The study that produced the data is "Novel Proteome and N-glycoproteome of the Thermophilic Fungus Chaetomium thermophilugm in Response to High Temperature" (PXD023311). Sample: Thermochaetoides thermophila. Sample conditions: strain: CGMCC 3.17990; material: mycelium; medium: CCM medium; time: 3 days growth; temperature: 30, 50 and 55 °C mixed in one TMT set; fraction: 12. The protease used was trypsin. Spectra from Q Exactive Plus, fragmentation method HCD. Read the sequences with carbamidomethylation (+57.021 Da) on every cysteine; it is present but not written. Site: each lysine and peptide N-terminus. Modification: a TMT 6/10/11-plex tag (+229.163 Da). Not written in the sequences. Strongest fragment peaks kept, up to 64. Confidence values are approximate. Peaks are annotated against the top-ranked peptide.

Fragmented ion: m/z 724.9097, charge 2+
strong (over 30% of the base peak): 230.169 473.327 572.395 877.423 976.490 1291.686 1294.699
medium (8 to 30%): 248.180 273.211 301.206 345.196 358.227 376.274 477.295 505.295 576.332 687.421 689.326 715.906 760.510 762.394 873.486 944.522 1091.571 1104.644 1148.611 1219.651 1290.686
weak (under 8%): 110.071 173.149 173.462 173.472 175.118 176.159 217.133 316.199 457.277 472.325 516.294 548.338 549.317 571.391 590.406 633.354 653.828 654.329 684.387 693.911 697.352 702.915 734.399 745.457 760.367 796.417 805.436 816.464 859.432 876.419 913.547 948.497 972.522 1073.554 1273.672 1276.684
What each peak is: 376.274 y1 +K, 473.327 y2 +P, 572.395 y3 +V, 687.421 y4 +D, 816.464 y5 +E, 873.486 y6 +G, 944.522 y7 +A, 1148.611 y9 +GF, 301.206 b1 +A, 358.227 b2 +G, 505.295 b3 +F, 576.332 b4 +A, 633.354 b5 +G, 762.394 b6 +E, 877.423 b7 +D, 976.490 b8 +V, 273.211 a1, 548.338 a4, 734.399 a6, 948.497 a8, 715.906 p-H2O++, 230.169 intact tag
Top candidate: AGFAGEDVPK [99%]
PTMs: only the fixed ones; Molecular formula: C60[13C]8H107N13[15N]2O19; Theoretical neutral mass: 1447.8077 Da; Precursor error: -2.0 ppm; Bond coverage: 9 of 9; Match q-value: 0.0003; Source protein: Centractin (CTHT_0062690, G0SE70); Position in protein: 21-30; Precursor neutral mass: 1447.805 Da; Stretches of unproven order: none